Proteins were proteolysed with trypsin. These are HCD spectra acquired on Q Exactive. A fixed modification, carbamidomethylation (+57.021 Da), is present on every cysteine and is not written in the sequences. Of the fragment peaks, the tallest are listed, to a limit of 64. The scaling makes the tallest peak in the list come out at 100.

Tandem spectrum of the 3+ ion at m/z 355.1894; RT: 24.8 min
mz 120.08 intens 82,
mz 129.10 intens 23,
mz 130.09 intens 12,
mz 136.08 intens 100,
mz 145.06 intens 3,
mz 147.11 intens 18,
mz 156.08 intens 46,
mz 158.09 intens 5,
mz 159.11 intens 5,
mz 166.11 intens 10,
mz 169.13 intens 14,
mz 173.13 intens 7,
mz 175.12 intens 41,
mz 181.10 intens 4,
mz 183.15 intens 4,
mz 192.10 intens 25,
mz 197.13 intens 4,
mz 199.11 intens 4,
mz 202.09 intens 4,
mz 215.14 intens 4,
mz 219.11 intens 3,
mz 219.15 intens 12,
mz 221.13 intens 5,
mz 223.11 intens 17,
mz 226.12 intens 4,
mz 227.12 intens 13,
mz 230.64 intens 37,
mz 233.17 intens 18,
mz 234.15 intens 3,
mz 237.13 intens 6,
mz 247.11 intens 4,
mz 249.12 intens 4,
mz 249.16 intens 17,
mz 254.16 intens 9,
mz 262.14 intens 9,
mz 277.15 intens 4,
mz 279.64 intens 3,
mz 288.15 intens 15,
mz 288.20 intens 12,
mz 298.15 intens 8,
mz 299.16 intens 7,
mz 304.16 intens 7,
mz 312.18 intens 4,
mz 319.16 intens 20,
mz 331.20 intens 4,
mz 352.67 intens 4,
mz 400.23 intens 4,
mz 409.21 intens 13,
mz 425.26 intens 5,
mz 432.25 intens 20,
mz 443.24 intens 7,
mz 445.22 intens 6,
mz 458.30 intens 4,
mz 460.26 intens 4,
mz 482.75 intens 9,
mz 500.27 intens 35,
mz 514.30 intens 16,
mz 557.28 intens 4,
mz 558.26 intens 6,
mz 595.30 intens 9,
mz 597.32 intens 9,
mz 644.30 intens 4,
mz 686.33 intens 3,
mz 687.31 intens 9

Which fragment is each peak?
175.12 y(1)+ +R
166.11 y(2)++ +R
460.26 y(3)+ +E
230.64 y(3)++
288.15 y(4)++ +N(deam)
352.67 y(5)++ +E
409.21 y(6)++ +I
482.75 y(7)++ +F
158.09 y(1)-NH3+
443.24 y(3)-NH3+
557.28 y(4)-H2O+
558.26 y(4)-NH3+
279.64 y(4)-NH3++
686.33 y(5)-H2O+
687.31 y(5)-NH3+
219.15 a(2)+
120.08 imm F

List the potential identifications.
VFIEN(deam)ERR
Probability correct: 99%

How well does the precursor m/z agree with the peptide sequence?
From the calculated m/z, 355.1892, an error of +0.5 ppm follows.

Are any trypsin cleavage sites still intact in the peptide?
Missed after R7; count 1.

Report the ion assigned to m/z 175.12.
The ion y(1)+ gives the peak at m/z 175.12; it corresponds to the last residue (R), charge 1+.

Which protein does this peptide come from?
Mucin-2 (Fcgbpl1, E9PVG8), residues 489 to 496.